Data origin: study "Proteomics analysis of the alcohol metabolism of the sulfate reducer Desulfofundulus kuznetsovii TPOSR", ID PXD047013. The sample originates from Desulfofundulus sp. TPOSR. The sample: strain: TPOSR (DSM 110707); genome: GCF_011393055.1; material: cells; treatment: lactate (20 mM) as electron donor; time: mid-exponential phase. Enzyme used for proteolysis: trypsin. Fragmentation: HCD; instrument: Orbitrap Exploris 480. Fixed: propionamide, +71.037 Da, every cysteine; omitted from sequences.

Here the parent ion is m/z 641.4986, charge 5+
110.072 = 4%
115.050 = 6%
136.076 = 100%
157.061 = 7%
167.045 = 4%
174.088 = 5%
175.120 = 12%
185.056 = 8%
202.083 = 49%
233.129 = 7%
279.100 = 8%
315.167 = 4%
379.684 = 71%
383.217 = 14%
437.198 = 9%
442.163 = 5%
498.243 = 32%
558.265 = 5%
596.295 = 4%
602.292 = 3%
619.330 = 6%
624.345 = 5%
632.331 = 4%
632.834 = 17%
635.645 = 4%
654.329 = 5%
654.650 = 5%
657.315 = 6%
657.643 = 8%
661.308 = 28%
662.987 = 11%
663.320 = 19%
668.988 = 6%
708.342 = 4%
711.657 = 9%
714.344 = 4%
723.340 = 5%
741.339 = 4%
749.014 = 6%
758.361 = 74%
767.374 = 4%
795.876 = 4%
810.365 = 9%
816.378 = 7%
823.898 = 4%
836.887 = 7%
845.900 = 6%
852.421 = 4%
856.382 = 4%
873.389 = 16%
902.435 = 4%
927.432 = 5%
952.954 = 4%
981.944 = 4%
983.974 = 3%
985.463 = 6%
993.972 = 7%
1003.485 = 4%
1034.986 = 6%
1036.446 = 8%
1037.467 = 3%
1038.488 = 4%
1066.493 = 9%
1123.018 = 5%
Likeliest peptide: SNLGLTHHM[Oxidation]FGRDHAGVGTYYDPYDAHR
Match probability: 0.90
Modified residues: oxidation on M9
Matched intensity: 66%
Bond coverage: 11 of 27
Protein: sulfate adenylyltransferase (SAMN02745219_03055, A0A1M6L4S9)
Precursor neutral mass: 3202.457 Da
Order taken from the database: S1-N2, G4-A15, G16-T19, A26-H27
Ion assignments:
110.072 = 4% <imm(H)>
115.050 = 6% <n/a>
136.076 = 100% <imm(Y)>
157.061 = 7% <n/a>
167.045 = 4% <n/a>
174.088 = 5% <a2>
175.120 = 12% <y1>
185.056 = 8% <b2-17>
202.083 = 49% <b2>
233.129 = 7% <n/a>
279.100 = 8% <int YD>
315.167 = 4% <b3>
379.684 = 71% <y6^2>
383.217 = 14% <y3>
437.198 = 9% <y7^2>
442.163 = 5% <int YYD>
498.243 = 32% <y4>
558.265 = 5% <n/a>
596.295 = 4% <n/a>
602.292 = 3% <n/a>
619.330 = 6% <n/a>
624.345 = 5% <n/a>
632.331 = 4% <n/a>
632.834 = 17% <n/a>
635.645 = 4% <n/a>
654.329 = 5% <n/a>
654.650 = 5% <n/a>
657.315 = 6% <n/a>
657.643 = 8% <n/a>
661.308 = 28% <y5>
662.987 = 11% <n/a>
663.320 = 19% <n/a>
668.988 = 6% <b19^3>
708.342 = 4% <n/a>
711.657 = 9% <n/a>
714.344 = 4% <n/a>
723.340 = 5% <b20^3>
741.339 = 4% <y6-17>
749.014 = 6% <n/a>
758.361 = 74% <y6>
767.374 = 4% <n/a>
795.876 = 4% <n/a>
810.365 = 9% <n/a>
816.378 = 7% <n/a>
823.898 = 4% <n/a>
836.887 = 7% <b15-18^2>
845.900 = 6% <b15^2>
852.421 = 4% <n/a>
856.382 = 4% <n/a>
873.389 = 16% <y7>
902.435 = 4% <n/a>
927.432 = 5% <n/a>
952.954 = 4% <n/a>
981.944 = 4% <n/a>
983.974 = 3% <n/a>
985.463 = 6% <n/a>
993.972 = 7% <b19-18^2>
1003.485 = 4% <n/a>
1034.986 = 6% <n/a>
1036.446 = 8% <y8>
1037.467 = 3% <n/a>
1038.488 = 4% <n/a>
1066.493 = 9% <n/a>
1123.018 = 5% <n/a>